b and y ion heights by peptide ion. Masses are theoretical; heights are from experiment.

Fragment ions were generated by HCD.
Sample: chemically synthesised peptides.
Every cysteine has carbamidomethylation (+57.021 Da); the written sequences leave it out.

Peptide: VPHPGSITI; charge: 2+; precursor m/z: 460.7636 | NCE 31
233.15/999 <y2>, 132.10/839 <y1>, 334.19/576 <b3>, 688.38/558 <b7>, 575.29/436 <b6>,
789.43/337 <b8>

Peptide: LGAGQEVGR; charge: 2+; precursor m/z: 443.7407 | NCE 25
773.39/999 <y8>, 645.33/736 <y6>, 171.11/638 <b2>, 588.31/566 <y5>, 716.37/525 <y7>,
460.25/457 <y4>, 232.14/222 <y2>, 358.69/220 <y7++>, 387.20/213 <y8++>, 331.21/200 <y3>,
242.15/188 <b3>, 323.17/140 <y6++>, 175.12/105 <y1>, 294.66/69 <y5++>, 427.23/59 <b5>,
556.27/45 <b6>, 299.17/33 <b4>

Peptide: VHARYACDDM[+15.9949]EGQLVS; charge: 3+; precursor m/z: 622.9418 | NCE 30
775.31/999 <b13++>, 711.28/297 <b12++>, 682.77/272 <b11++>, 618.25/257 <b10++>, 831.85/245 <b14++>,
205.12/132 <y2>, 237.13/86 <b2>, 544.73/52 <b9++>, 698.37/48 <b6>, 106.05/43 <y1>,
1088.46/43 <b9>, 973.43/40 <b8>, 858.40/34 <b7>, 1235.49/28 <b10>, 627.34/24 <b5>,
308.17/24 <b3>, 464.27/23 <b4>, 1421.56/19 <b12>, 487.22/17 <b8++>

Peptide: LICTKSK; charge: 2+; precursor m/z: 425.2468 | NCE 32
623.32/999 <y5>, 147.11/270 <y1>, 736.40/209 <y6>, 463.29/174 <y4>, 362.24/138 <y3>,
234.14/129 <y2>, 227.18/104 <b2>, 312.16/80 <y5++>, 368.70/78 <y6++>

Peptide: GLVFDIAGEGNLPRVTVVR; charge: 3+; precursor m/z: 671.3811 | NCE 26
871.98/999 <y16++>, 684.39/923 <y13++>, 648.87/793 <y12++>, 798.45/679 <y15++>, 740.93/407 <y14++>,
270.18/219 <b3>, 921.52/150 <y17++>, 555.84/121 <y10++>, 171.11/118 <b2>, 645.36/70 <b6>,
620.36/67 <y11++>, 532.28/57 <b5>, 716.40/46 <b7>, 413.77/26 <y7++>, 417.25/23 <b4>,
527.33/14 <y9++>, 175.12/14 <y1>, 470.31/13 <y8++>, 902.46/9 <b9>, 773.42/4 <b8>